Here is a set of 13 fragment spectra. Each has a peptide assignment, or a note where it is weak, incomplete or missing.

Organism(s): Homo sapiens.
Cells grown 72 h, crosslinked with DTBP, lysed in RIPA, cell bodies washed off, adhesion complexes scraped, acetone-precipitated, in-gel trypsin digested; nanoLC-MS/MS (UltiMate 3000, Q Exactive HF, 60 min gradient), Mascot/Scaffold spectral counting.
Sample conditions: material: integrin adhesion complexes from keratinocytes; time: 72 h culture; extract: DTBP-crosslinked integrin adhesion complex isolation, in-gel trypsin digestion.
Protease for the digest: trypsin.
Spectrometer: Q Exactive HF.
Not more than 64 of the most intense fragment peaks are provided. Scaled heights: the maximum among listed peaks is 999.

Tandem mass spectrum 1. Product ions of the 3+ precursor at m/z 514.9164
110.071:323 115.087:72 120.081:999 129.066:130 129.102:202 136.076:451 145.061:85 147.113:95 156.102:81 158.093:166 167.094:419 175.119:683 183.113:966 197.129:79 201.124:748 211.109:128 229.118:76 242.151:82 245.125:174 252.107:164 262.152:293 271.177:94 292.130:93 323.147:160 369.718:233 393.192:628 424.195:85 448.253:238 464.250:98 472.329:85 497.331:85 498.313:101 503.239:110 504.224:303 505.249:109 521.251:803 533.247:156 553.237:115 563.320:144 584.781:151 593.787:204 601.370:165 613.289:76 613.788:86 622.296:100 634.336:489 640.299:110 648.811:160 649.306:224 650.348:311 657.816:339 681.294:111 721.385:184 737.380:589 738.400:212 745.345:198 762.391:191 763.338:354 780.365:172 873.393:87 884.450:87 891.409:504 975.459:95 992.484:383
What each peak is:
| m/z | ion |
|---|---|
| 175.119 | y1 +R |
| 262.152 | y2 +S |
| 393.192 | y3 +M |
| 521.251 | y4 +Q |
| 634.336 | y5 +L |
| 762.391 | y6 +Q |
| 992.484 | y8 +TE |
| 593.787 | y9^2+ +H[Carbamidomethyl] |
| 622.296 | y10^2+ +G |
| 657.816 | y11^2+ +A |
| 229.118 | b2 +EV |
| 158.093 | y1-NH3 |
| 245.125 | y2-NH3 |
| 503.239 | y4-H2O |
| 504.224 | y4-NH3 |
| 975.459 | y8-NH3 |
| 584.781 | y9-H2O^2+ |
| 613.289 | y10-H2O^2+ |
| 613.788 | y10-NH3^2+ |
| 648.811 | y11-H2O^2+ |
| 649.306 | y11-NH3^2+ |
| 211.109 | b2-H2O |
| 533.247 | b5-H2O |
| 763.338 | b7-H2O |
| 201.124 | a2 |
| 129.066 | internal AG |
| 242.151 | internal QL |
| 252.107 | internal GH[Carbamidomethyl] |
| 323.147 | internal AGH[Carbamidomethyl] |
| 424.195 | internal AGH[Carbamidomethyl]T |
| 553.237 | internal H[Carbamidomethyl]TEQ |
| 110.071 | imm H |
Proposed peptide: EVAGH[Carbamidomethyl]TEQLQMSR
Reliability: 0.75

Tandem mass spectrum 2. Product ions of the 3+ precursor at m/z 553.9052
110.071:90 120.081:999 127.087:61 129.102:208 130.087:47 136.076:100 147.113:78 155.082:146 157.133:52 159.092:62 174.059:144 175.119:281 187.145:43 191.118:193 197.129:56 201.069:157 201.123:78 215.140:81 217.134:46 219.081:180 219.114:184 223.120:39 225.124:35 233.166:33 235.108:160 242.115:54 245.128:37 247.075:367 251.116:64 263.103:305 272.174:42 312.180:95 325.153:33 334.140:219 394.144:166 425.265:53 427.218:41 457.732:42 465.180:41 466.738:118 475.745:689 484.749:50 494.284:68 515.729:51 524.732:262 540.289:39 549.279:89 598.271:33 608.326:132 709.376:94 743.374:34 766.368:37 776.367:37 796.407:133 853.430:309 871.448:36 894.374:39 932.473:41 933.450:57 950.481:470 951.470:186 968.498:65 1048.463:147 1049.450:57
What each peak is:
| m/z | ion |
|---|---|
| 175.119 | y1 +R |
| 312.180 | y2 +H |
| 425.265 | y3 +L |
| 894.374 | y7 |
| 1048.463 | y9 +PG |
| 524.732 | y9^2+ |
| 598.271 | y10^2+ +F |
| 247.075 | b2 +MD |
| 394.144 | b3 +F |
| 465.180 | b4 +A |
| 494.284 | y4-H3PO4 |
| 608.326 | y5-H3PO4 |
| 709.376 | y6-H3PO4 |
| 796.407 | y7-H3PO4 |
| 853.430 | y8-H3PO4 |
| 427.218 | y8-H3PO4^2+ |
| 950.481 | y9-H3PO4 |
| 475.745 | y9-H3PO4^2+ |
| 515.729 | y9-H2O^2+ |
| 549.279 | y10-H3PO4^2+ |
| 219.081 | a2 |
| 127.087 | internal PG-CO |
| 155.082 | internal PG |
| 191.118 | internal FA-CO |
| 217.134 | internal FP-CO |
| 219.114 | internal FA |
| 235.108 | internal DF-CO |
| 242.115 | internal PGS |
| 245.128 | internal FP |
| 263.103 | internal DF |
| 334.140 | internal DFA |
| 110.071 | imm H |
| 120.081 | imm F |
Proposed peptide: MDFAFPGSTNS[Phospho]LHR
Reliability: 0.98
Calculated mass: 1658.6912 Da | Source protein: Integrin beta-4 (ITGB4, P16144) | Order not fixed by the main ion series: M1-D2, P6-G7, S8-S11

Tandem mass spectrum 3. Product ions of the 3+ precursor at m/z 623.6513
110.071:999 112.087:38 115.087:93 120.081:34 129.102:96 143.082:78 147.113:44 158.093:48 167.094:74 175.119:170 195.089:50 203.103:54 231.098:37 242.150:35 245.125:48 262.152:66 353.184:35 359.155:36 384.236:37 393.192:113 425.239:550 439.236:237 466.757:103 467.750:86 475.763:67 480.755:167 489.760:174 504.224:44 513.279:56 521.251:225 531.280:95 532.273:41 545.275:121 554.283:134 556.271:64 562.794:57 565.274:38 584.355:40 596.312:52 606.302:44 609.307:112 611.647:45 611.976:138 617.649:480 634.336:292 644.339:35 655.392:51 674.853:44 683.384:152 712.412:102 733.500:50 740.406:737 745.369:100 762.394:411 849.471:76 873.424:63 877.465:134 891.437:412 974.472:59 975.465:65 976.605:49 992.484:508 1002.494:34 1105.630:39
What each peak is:
| m/z | ion |
|---|---|
| 175.119 | y1 +R |
| 262.152 | y2 +S |
| 393.192 | y3 +M |
| 521.251 | y4 +Q |
| 634.336 | y5 +L |
| 762.394 | y6 +Q |
| 891.437 | y7 +E |
| 992.484 | y8 +T |
| 565.274 | y9^2+ +H |
| 384.236 | b3 +LNR |
| 513.279 | b4 +E |
| 683.384 | b6 +VA |
| 740.406 | b7 +G |
| 877.465 | b8 +H |
| 439.236 | b8^2+ |
| 489.760 | b9^2+ +T |
| 554.283 | b10^2+ +E |
| 674.853 | b12^2+ +QL |
| 158.093 | y1-NH3 |
| 245.125 | y2-NH3 |
| 504.224 | y4-NH3 |
| 745.369 | y6-NH3 |
| 873.424 | y7-H2O |
| 974.472 | y8-H2O |
| 975.465 | y8-NH3 |
| 556.271 | y9-H2O^2+ |
| 480.755 | b9-H2O^2+ |
| 545.275 | b10-H2O^2+ |
| 609.307 | b11-H2O^2+ |
| 655.392 | a6 |
| 712.412 | a7 |
| 849.471 | a8 |
| 617.649 | precursor-H2O^3+ |
| 167.094 | internal GH-CO |
| 195.089 | internal GH |
| 203.103 | internal TE-CO |
| 231.098 | internal TE |
| 242.150 | internal QL |
| 359.155 | internal TEQ |
| 110.071 | imm H |
| 112.087 | imm R-NH3 |
Proposed peptide: LNREVAGHTEQLQMSR
Reliability: 0.99
Calculated mass: 1867.9323 Da | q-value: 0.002 | Source protein: Keratin, type I cytoskeletal 19 (KRT19, P08727) | Termini: one end was not made by the enzyme | Order not fixed by the main ion series: L1-R3, V5-A6

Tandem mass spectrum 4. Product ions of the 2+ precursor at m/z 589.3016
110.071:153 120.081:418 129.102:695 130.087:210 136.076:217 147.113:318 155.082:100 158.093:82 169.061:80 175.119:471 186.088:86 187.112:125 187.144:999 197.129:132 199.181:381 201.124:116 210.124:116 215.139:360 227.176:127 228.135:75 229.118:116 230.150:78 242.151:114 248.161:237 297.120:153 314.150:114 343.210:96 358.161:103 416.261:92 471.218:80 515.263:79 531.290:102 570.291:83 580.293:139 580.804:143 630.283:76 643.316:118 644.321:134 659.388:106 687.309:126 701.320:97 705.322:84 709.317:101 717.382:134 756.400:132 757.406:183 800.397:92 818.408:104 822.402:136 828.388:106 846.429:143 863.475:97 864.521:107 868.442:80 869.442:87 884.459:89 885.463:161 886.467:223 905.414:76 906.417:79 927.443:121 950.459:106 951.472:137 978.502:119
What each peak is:
| m/z | ion |
|---|---|
| 175.119 | y1 +R |
| 416.261 | y3 +QL |
| 531.290 | y4 +D |
| 659.388 | y5 +K |
| 863.475 | y7 +GF |
| 978.502 | y8 +D |
| 158.093 | y1-NH3 |
| 297.120 | b3-H2O |
| 630.283 | b6-NH3 |
| 580.293 | precursor-H2O^2+ |
| 120.081 | imm F |
Proposed peptide: QADGFKDQLR
Reliability: 0.99
Calculated mass: 1176.5887 Da | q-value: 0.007 | Source protein: Isoform 3 of Dystonin (DST, Q03001-3) | Termini: one end was not made by the enzyme | Order not fixed by the main ion series: Q1-A2, G4-F5, Q8-L9

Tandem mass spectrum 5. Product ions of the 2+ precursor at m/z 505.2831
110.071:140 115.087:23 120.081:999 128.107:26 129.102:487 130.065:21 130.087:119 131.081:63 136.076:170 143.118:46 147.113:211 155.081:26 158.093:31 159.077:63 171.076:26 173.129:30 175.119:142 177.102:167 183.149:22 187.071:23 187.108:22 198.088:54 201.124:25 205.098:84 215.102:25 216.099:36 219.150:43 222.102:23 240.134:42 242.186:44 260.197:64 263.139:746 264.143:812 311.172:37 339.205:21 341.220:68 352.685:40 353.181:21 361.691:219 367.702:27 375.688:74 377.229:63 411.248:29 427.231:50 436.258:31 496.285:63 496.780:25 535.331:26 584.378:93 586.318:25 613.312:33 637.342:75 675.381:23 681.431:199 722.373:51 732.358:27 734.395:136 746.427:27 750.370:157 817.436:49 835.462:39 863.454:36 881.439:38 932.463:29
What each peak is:
| m/z | ion |
|---|---|
| 147.113 | y1 +K |
| 260.197 | y2 +L |
| 427.231 | b3 +[Acetyl]-IRD |
| 613.312 | b4 +W |
| 750.370 | b5 +H |
| 375.688 | b5^2+ |
| 863.454 | b6 +L |
| 129.102 | y1-H2O |
| 130.087 | y1-NH3 |
| 242.186 | y2-H2O |
| 732.358 | b5-H2O |
| 128.107 | a1 |
| 722.373 | a5 |
| 835.462 | a6 |
| 110.071 | imm H |
Proposed peptide: [Acetyl]-IRDWHLK
Reliability: 0.30

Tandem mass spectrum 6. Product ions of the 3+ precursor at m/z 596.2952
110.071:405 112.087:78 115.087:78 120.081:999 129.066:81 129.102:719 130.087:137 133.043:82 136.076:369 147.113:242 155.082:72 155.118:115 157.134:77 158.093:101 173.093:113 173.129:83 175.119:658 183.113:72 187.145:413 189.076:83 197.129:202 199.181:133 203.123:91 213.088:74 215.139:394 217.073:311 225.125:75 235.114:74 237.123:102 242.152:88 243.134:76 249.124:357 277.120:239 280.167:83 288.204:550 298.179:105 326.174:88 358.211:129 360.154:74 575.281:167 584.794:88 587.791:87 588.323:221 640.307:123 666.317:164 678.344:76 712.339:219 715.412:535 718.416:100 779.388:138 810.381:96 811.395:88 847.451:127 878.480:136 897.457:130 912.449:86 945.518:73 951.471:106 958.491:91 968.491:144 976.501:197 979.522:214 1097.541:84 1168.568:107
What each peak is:
| m/z | ion |
|---|---|
| 175.119 | y1 +R |
| 288.204 | y2 +L |
| 575.281 | y5 +GDD |
| 712.339 | y6 +H |
| 897.457 | y8 +GK |
| 968.491 | y9 +A |
| 1097.541 | y10 +Q[Deamidated] |
| 1168.568 | y11 +A |
| 584.794 | y11^2+ |
| 277.120 | b2 +FE |
| 158.093 | y1-NH3 |
| 951.471 | y9-NH3 |
| 640.307 | y12-NH3^2+ |
| 811.395 | y15-H2O^2+ |
| 360.154 | b3-H2O |
| 249.124 | a2 |
| 110.071 | imm H |
| 112.087 | imm R-NH3 |
| 120.081 | imm F |
Proposed peptide: FETLQAQ[Deamidated]AGKHGDDLR
Reliability: 0.98
Calculated mass: 1785.8646 Da | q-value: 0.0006 | Source protein: Keratin, type II cytoskeletal 7 (KRT7, P08729) | Order not fixed by the main ion series: F1-E2, T3-Q5, G9-K10, G12-D14

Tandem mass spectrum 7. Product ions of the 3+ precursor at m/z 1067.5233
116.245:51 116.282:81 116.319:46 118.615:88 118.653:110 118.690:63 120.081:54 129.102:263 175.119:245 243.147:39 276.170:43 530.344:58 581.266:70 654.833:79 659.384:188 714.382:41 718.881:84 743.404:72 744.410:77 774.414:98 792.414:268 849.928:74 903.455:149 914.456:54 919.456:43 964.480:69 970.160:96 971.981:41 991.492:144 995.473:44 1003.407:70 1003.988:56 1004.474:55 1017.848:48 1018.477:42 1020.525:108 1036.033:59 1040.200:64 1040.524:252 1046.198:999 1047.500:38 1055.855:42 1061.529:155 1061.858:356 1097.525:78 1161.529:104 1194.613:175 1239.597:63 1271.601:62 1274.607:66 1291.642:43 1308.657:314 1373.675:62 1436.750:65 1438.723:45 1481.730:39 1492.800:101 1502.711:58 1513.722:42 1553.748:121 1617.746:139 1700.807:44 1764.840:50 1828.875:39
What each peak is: nothing assigned
Proposed peptide: no reliable match

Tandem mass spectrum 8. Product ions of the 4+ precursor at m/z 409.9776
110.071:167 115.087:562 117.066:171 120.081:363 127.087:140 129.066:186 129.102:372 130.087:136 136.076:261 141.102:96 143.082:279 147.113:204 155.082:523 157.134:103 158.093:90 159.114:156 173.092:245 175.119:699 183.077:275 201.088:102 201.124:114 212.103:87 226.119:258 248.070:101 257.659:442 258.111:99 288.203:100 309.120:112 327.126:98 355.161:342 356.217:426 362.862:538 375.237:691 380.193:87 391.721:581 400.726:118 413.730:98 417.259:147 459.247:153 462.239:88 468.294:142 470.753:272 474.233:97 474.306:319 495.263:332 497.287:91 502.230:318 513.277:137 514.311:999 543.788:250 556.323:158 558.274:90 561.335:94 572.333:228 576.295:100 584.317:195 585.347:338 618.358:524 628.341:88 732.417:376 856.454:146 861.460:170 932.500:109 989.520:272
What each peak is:
| m/z | ion |
|---|---|
| 175.119 | y1 +R |
| 468.294 | y4 +PPV |
| 356.217 | y6^2+ +SR |
| 413.730 | y7^2+ +N[Deamidated] |
| 470.753 | y8^2+ +N |
| 513.277 | b4 |
| 584.317 | b5 +A |
| 158.093 | y1-NH3 |
| 462.239 | y8-NH3^2+ |
| 127.087 | b2-NH3^2+ |
| 495.263 | b4-H2O |
| 576.295 | b10-H2O^2+ |
| 556.323 | a5 |
Proposed peptide: IRDQALNN[Deamidated]SRPPVR
Reliability: 0.95
Calculated mass: 1635.8805 Da | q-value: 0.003 | Source protein: Isoform 3 of Dystonin (DST, Q03001-3) | Order not fixed by the main ion series: I1-Q4, S9-R10, P11-V13

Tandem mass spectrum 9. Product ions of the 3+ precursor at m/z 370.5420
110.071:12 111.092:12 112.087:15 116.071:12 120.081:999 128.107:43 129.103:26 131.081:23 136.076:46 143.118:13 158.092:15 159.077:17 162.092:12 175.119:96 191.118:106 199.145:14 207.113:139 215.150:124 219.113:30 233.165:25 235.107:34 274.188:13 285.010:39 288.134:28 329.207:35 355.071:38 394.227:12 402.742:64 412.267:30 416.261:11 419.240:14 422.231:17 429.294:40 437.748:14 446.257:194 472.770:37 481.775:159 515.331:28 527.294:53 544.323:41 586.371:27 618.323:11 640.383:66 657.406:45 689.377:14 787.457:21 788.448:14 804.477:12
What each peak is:
| m/z | ion |
|---|---|
| 175.119 | y1 +R |
| 274.188 | y2 +V |
| 544.323 | y4 +NK[Formyl] |
| 657.406 | y5 +I |
| 329.207 | y5^2+ |
| 804.477 | y6 +F |
| 402.742 | y6^2+ |
| 446.257 | y7^2+ +S |
| 481.775 | y8^2+ +A |
| 219.113 | b2 +FA |
| 158.092 | y1-NH3 |
| 412.267 | y3-H2O |
| 527.294 | y4-NH3 |
| 640.383 | y5-NH3 |
| 394.227 | y6-NH3^2+ |
| 437.748 | y7-NH3^2+ |
| 472.770 | y8-H2O^2+ |
| 288.134 | b3-H2O |
| 191.118 | a2 |
| 131.081 | internal AS-CO |
| 159.077 | internal AS |
| 207.113 | internal SF-CO |
| 235.107 | internal SF |
| 112.087 | imm R-NH3 |
| 120.081 | imm F |
Proposed peptide: FASFINK[Formyl]VR
Reliability: 0.35

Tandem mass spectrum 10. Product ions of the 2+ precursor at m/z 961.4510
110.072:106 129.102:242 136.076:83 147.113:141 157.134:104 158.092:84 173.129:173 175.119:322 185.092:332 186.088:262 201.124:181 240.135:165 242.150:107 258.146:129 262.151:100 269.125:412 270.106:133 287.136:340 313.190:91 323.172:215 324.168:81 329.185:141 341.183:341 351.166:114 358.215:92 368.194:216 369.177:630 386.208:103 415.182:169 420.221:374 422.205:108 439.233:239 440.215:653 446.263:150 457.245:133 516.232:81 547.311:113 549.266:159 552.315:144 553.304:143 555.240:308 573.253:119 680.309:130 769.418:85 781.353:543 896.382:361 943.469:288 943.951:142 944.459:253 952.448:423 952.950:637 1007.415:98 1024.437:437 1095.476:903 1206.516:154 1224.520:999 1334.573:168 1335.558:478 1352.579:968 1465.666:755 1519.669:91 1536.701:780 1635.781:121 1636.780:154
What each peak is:
| m/z | ion |
|---|---|
| 175.119 | y1 +R |
| 262.151 | y2 +S |
| 420.221 | y4 +GT |
| 549.266 | y5 +Q[Deamidated] |
| 680.309 | y6 +M |
| 781.353 | y7 +T |
| 896.382 | y8 +D |
| 1024.437 | y9 +Q |
| 1095.476 | y10 +A |
| 1224.520 | y11 +E |
| 1352.579 | y12 +Q |
| 1465.666 | y13 +L |
| 1536.701 | y14 +A |
| 1635.781 | y15 +V |
| 186.088 | b2 +QG |
| 287.136 | b3 +T |
| 386.208 | b4 +V |
| 457.245 | b5 +A |
| 1007.415 | y9-NH3 |
| 1206.516 | y11-H2O |
| 1334.573 | y12-H2O |
| 1335.558 | y12-NH3 |
| 1519.669 | y14-NH3 |
| 269.125 | b3-H2O |
| 368.194 | b4-H2O |
| 369.177 | b4-NH3 |
| 439.233 | b5-H2O |
| 440.215 | b5-NH3 |
| 552.315 | b6-H2O |
| 553.304 | b6-NH3 |
| 158.092 | a2 |
| 952.448 | precursor-H2O^2+ |
| 173.129 | internal TV-CO |
| 201.124 | internal TV |
| 240.135 | internal GTV-H2O |
| 242.150 | internal LQ |
| 258.146 | internal GTV |
| 313.190 | internal ALQ |
| 329.185 | internal GTVA |
| 952.950 | precursor-H2O^2+ isotope |
| 1636.780 | y15 isotope |
Proposed peptide: QGTVALQEAQDTMQ[Deamidated]GTSR
Reliability: 0.99
Calculated mass: 1920.8847 Da | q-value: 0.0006 | Source protein: Laminin subunit beta-3 (LAMB3, Q13751) | Order not fixed by the main ion series: Q1-G2, G15-T16

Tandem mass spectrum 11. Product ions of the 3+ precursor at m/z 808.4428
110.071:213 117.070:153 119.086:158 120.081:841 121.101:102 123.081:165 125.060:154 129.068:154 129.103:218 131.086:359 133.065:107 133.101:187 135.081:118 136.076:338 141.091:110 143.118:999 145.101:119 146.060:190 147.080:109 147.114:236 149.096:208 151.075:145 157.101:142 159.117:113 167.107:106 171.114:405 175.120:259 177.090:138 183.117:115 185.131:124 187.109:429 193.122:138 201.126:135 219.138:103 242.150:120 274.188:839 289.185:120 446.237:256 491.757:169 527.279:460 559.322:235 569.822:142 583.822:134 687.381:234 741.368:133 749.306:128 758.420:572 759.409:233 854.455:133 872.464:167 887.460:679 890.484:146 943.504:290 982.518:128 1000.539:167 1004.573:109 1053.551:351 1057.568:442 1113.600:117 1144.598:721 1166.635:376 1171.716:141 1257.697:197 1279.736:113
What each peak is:
| m/z | ion |
|---|---|
| 175.120 | y1 +R |
| 274.188 | y2 +V |
| 446.237 | y4 +GD |
| 559.322 | y5 +L |
| 687.381 | y6 +Q |
| 758.420 | y7 +A |
| 887.460 | y8 +E |
| 1000.539 | y9 +I |
| 1057.568 | y10 +G |
| 1144.598 | y11 +S |
| 741.368 | b7 |
| 854.455 | b8 +I |
| 982.518 | b9 +Q |
| 491.757 | b9^2+ |
| 1053.551 | b10 +A |
| 527.279 | b10^2+ |
| 1166.635 | b11 +L |
| 583.822 | b11^2+ |
| 143.118 | internal GI-CO |
| 171.114 | internal GI |
| 201.126 | internal IS |
| 242.150 | internal QL |
| 110.071 | imm H |
| 120.081 | imm F |
Proposed peptide: FGAQLAH[Oxidation]IQALISGIEAQLGDVR
Reliability: 0.65

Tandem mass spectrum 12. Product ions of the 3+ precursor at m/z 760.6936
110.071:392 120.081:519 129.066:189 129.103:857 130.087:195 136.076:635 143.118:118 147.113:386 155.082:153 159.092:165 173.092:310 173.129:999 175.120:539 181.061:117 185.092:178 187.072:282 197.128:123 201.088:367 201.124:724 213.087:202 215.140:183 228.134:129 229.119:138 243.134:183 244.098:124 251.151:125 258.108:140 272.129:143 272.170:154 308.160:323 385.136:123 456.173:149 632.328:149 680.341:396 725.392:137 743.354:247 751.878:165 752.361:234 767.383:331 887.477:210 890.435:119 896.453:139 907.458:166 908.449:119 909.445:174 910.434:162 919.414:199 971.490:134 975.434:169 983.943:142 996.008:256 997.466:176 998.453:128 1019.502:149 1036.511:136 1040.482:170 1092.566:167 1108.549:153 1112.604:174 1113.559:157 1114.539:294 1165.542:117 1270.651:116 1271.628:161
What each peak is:
| m/z | ion |
|---|---|
| 175.120 | y1 +R |
| 680.341 | y5 |
| 907.458 | y7 +NL |
| 1036.511 | y8 +E |
| 1165.542 | y9 +E |
| 896.453 | y14^2+ |
| 996.008 | y16^2+ +AQ |
| 890.435 | y7-NH3 |
| 998.453 | b8-H2O |
| 136.076 | imm Y |
Proposed peptide: EC[Carbamidomethyl]AQLRQ[Deamidated]EVEENLNEVYR
Reliability: 0.20
Close rivals: EC[Carbamidomethyl]AQLRQEVEENLNEVYR via the M+1 peak (0.20); EC[Carbamidomethyl]AQLRQEVEEN[Deamidated]LNEVYR (0.05)

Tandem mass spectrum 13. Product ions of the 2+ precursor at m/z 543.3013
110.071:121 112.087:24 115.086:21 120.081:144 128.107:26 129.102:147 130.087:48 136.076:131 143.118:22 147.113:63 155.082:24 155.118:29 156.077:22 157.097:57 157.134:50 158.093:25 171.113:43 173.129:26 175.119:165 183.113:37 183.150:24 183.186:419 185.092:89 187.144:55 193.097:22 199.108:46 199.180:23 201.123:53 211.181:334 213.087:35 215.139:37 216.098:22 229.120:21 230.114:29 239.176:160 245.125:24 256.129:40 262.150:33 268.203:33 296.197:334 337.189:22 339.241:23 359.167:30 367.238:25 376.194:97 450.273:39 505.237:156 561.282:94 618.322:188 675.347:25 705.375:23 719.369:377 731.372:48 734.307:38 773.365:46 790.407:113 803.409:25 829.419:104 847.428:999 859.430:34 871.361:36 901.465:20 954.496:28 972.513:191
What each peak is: nothing assigned
Proposed peptide: none found